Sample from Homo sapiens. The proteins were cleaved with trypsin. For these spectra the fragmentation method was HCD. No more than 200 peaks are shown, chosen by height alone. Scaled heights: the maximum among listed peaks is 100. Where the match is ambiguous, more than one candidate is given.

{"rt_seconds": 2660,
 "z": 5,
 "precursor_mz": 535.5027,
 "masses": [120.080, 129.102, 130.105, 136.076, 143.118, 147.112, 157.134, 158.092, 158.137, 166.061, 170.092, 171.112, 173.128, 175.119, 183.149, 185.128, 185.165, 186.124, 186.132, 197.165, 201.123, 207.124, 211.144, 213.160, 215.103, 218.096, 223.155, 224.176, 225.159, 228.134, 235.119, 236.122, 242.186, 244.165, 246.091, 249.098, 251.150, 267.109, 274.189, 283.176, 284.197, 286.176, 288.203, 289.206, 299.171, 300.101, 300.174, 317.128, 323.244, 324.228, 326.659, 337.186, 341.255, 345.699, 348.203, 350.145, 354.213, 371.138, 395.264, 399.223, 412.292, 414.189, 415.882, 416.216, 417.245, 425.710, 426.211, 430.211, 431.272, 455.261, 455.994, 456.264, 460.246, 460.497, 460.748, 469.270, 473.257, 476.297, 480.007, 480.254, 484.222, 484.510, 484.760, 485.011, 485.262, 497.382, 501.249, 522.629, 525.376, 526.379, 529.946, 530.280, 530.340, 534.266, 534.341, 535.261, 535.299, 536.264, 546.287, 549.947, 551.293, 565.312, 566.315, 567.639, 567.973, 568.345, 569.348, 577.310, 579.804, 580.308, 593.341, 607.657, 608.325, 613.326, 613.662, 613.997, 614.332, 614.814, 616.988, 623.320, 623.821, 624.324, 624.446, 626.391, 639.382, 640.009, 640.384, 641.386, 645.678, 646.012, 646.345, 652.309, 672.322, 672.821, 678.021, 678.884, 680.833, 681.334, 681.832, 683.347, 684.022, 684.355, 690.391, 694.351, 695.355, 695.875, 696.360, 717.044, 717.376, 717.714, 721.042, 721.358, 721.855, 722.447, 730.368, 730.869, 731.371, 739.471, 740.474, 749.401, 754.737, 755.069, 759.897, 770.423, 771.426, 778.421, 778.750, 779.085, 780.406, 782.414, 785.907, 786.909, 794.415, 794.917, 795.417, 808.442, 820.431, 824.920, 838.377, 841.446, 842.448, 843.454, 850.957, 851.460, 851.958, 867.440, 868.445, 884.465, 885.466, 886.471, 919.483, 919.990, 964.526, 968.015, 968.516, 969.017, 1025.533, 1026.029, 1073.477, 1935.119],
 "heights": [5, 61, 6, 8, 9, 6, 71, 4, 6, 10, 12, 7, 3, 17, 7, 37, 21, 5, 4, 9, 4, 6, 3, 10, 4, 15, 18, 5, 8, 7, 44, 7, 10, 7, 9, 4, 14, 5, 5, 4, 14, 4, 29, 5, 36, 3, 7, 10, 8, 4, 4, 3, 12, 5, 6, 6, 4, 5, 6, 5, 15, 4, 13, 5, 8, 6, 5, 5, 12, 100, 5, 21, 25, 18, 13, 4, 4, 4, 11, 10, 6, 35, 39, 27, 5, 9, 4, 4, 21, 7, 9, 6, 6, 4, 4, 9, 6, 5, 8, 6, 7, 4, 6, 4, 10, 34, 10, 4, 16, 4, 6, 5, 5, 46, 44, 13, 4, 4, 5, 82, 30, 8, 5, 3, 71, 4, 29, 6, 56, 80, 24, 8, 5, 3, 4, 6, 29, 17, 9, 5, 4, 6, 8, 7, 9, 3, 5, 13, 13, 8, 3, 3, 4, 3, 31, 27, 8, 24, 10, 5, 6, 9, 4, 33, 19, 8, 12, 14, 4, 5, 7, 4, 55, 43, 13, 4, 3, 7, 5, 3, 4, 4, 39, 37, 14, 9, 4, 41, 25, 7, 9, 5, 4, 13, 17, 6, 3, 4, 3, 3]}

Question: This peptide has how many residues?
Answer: 23 residues in total.

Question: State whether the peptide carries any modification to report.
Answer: Nope.

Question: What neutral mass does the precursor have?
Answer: 2672.477 Da, found by subtracting 1.00728 from the m/z and multiplying the difference by 5.

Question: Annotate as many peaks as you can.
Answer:
175.119,y1
288.203,y2
417.245,y3
546.287,y4
683.347,y5
782.414,y6
551.293,y8^2+
579.804,y9^2+
623.320,y10^2+
415.882,y10^3+
680.833,y11^2+
730.368,y12^2+
794.415,y13^2+
529.946,y13^3+
850.957,y14^2+
567.639,y14^3+
919.483,y15^2+
613.326,y15^3+
968.015,y16^2+
645.678,y16^3+
1025.533,y17^2+
684.022,y17^3+
717.044,y18^3+
754.737,y19^3+
778.421,y20^3+
242.186,b2
341.255,b3
412.292,b4
525.376,b5
624.446,b6
739.471,b7
158.092,y1-17
672.322,y11-17^2+
721.358,y12-18^2+
721.855,y12-17^2+
785.907,y13-17^2+
842.448,y14-17^2+
224.176,b2-18
225.159,b2-17
323.244,b3-18
324.228,b3-17
395.264,b4-17
722.447,b7-17
497.382,a5
284.197,int. LVA
348.203,int. PHI
350.145,int. DPH
399.223,int. AIVD
476.297,int. PHIK
690.391,int. PHIKVD
136.076,immonium Y
289.206,y2 isotope
416.216,y10^3+ isotope
526.379,b5 isotope
530.280,y13^3+ isotope
580.308,y9^2+ isotope
613.662,y15^3+ isotope
613.997,y15^3+ 2nd isotope
614.332,y15^3+ 3rd isotope
623.821,y10^2+ isotope
624.324,y10^2+ 2nd isotope
646.012,y16^3+ isotope
646.345,y16^3+ 2nd isotope
672.821,y11-17^2+ isotope
681.334,y11^2+ isotope
681.832,y11^2+ 2nd isotope
684.355,y17^3+ isotope
717.376,y18^3+ isotope
717.714,y18^3+ 2nd isotope
730.869,y12^2+ isotope
731.371,y12^2+ 2nd isotope
740.474,b7 isotope
755.069,y19^3+ isotope
778.750,y20^3+ isotope
779.085,y20^3+ 2nd isotope
794.917,y13^2+ isotope
795.417,y13^2+ 2nd isotope
851.460,y14^2+ isotope
851.958,y14^2+ 2nd isotope
919.990,y15^2+ isotope
968.516,y16^2+ isotope
969.017,y16^2+ 2nd isotope
1026.029,y17^2+ isotope

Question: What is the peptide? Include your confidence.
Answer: KLVAIVDPHIKVDSGYRVHEELR
Match confidence: 99%
Close rivals: none found